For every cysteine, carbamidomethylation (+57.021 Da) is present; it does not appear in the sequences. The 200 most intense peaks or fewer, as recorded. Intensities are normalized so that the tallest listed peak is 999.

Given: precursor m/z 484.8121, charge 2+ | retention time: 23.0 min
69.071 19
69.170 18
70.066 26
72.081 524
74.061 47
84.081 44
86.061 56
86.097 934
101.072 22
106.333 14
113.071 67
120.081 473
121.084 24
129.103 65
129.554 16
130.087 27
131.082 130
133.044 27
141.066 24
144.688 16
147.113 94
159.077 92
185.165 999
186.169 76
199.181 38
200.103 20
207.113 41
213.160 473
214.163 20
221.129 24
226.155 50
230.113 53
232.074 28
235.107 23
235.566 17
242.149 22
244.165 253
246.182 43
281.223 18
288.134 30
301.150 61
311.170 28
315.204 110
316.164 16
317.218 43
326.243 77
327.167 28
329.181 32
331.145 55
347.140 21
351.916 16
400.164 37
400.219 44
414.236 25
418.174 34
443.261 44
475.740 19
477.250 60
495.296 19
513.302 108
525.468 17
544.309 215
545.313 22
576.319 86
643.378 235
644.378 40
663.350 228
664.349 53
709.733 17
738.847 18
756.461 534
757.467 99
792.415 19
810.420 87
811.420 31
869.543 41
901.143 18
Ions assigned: 147.11 = y1+ +K, 244.17 = y2+ +P, 315.20 = y3+ +A, 443.26 = y4+ +Q, 544.31 = y5+ +T, 643.38 = y6+ +V, 756.46 = y7+ +L, 869.54 = y8+ +I, 213.16 = b2+ +VI, 326.24 = b3+ +L, 129.10 = y1-H2O+, 130.09 = y1-NH3+, 226.16 = y2-H2O+, 185.17 = a2+, 200.10 = int(QA), 230.11 = int(TQ), 301.15 = int(TQA), 311.17 = int(VTQ-H2O), 329.18 = int(VTQ), 400.22 = int(VTQA), 70.07 = imm(P), 72.08 = imm(V), 74.06 = imm(T), 84.08 = imm(K-NH3), 86.10 = imm(L/I), 101.07 = imm(Q), 186.17 = a2+ M+1, 214.16 = b2+ M+1, 545.31 = y5+ M+1, 644.38 = y6+ M+1, 757.47 = y7+ M+1
First choice: VILVTQAPK (secure)
PTMs: none
Molecular formula: C45H81N11O12
Explained intensity: 70%
Bonds covered: 8 of 8
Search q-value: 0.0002
Source protein: Uncharacterized protein (ANACAC_01344, B0MCQ2)
Location: 374-382
Precursor neutral mass: 967.610 Da
Order not shown by the fragments: none
Probably co-isolated: GTFSVCAVK (2+, m/z 484.75): 159.08 = b2+, 246.18 = y2+, 317.22 = y3+, 477.25 = y4+, 576.32 = y5+, 663.35 = y6+, 810.42 = y7+

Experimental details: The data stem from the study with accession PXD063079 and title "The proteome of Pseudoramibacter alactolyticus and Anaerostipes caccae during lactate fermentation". The study covers Anaerostipes caccae and Pseudoramibacter alactolyticus. Conditions of this sample: material: cells; time: mid-exponential phase. For digestion, trypsin was used. Spectra from Q Exactive, fragmentation method HCD.